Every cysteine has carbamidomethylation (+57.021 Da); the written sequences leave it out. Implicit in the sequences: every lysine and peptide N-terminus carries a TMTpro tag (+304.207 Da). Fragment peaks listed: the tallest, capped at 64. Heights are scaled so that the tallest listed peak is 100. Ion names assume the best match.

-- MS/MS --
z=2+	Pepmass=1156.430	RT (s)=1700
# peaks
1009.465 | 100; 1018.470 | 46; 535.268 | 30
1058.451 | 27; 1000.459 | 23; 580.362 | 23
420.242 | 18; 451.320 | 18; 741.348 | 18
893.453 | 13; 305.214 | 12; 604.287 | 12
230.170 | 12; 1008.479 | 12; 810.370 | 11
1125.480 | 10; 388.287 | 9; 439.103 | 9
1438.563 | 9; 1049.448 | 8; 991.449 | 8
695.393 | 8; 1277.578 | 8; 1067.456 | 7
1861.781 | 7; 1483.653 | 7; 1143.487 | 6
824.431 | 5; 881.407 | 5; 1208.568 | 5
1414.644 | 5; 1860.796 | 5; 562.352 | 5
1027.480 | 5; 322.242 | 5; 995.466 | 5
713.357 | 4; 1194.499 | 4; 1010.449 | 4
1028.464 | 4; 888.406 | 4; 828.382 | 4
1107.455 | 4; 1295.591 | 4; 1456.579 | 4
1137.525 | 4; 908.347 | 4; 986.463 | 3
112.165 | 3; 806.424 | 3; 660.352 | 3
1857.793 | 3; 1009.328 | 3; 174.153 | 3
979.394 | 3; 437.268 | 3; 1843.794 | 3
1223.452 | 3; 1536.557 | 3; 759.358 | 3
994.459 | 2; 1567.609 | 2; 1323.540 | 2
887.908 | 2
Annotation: y1 at 451.320, y2 at 580.362, y3 at 695.393, y4 at 824.431, b1 at 420.242, b2 at 535.268, y2-18 at 562.352, y4-18 at 806.424, y5-98 at 893.453, y6-98 at 1008.479, y7-98 at 1137.525, y8-98 at 1208.568, b3-98 at 604.287, b4-98 at 741.348, b5-98 at 908.347, b8-98 at 1223.452, intact tag at 305.214
Best candidate: DDS(ph)HS(ph)AEDS(ph)EDEK, almost certain, 98%
Modifications: phosphorylation on S3, phosphorylation on S5 and phosphorylation on S9
Molecular formula: C71[13C]14H135N18[15N]4O46P3
Calculated mass: 2310.8465 Da
Matched intensity: 32%
Bonds covered: 6 of 12
Source protein: Nuclear ubiquitous casein and cyclin-dependent kinase substrate 1 (NUCKS1, Q9H1E3)
Protein's organism: Homo sapiens
Measured neutral mass: 2310.845 Da
Stretches of unproven order: S3-S9

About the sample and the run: Taxonomy: Homo sapiens. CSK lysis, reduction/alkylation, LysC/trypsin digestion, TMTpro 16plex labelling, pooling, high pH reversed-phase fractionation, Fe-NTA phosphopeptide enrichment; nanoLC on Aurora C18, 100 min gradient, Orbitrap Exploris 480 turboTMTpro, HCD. Conditions of this sample: strain: HEC-50B; material: cells; time: 12 days culture; extract: phosphopeptides (Fe-NTA enrichment); mixed conditions: wild type and MAPK14 knockout, 2D monolayer and 3D spheroid; fraction: 1. The protease here was trypsin. How were the spectra acquired? On Orbitrap Exploris 480, using HCD.